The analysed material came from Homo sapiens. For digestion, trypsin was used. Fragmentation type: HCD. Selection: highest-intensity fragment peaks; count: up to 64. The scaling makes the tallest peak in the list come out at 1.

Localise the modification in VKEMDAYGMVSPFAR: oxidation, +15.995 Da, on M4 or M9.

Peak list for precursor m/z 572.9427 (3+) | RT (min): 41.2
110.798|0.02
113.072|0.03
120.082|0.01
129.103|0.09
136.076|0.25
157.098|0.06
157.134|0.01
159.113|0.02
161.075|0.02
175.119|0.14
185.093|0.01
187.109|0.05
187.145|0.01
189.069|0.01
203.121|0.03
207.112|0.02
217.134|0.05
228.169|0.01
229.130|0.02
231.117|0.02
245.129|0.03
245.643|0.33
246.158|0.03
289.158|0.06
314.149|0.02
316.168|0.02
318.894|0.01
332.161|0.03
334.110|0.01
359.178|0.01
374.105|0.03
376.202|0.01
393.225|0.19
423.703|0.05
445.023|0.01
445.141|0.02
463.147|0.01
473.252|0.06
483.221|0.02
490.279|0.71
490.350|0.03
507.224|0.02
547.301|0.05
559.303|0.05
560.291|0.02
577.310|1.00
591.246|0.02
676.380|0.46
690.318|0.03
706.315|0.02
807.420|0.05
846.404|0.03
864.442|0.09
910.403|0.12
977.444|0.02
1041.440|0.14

The peptide is VKEM[+15.9949]DAYGMVSPFAR, with the modification on M4. For y7+ at 807.420, y8+ at 864.442 and b8+ at 910.403, M4 gives a match and placement on M9 gives none.

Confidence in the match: confident
Fragment matches: 120.08 imm(F), 136.08 imm(Y), 157.10 int(SP-CO), 159.11 int(VS-CO), 161.08 int(GM-CO), 175.12 y1+, 185.09 int(SP), 187.11 int(VS), 189.07 int(GM), 203.12 int(MV-CO), 217.13 int(PF-CO), 228.17 b2+, 229.13 y2-NH3+, 231.12 int(MV), 245.13 int(PF), 245.64 y4++, 246.16 y2+, 289.16 y5++, 314.15 int(SPF-H2O), 316.17 int(PFA), 332.16 int(SPF), 334.11 int(M[+15.9949]DA), 376.20 y3-NH3+, 393.23 y3+, 463.15 int(EM[+15.9949]DA), 473.25 y4-NH3+, 490.28 y4+, 559.30 y5-H2O+, 577.31 y5+, 676.38 y6+, 690.32 b6+, 807.42 y7+, 846.40 b8-CH4SO+, 864.44 y8+, 910.40 b8+, 977.44 b9-CH4SO+, 1041.44 b9+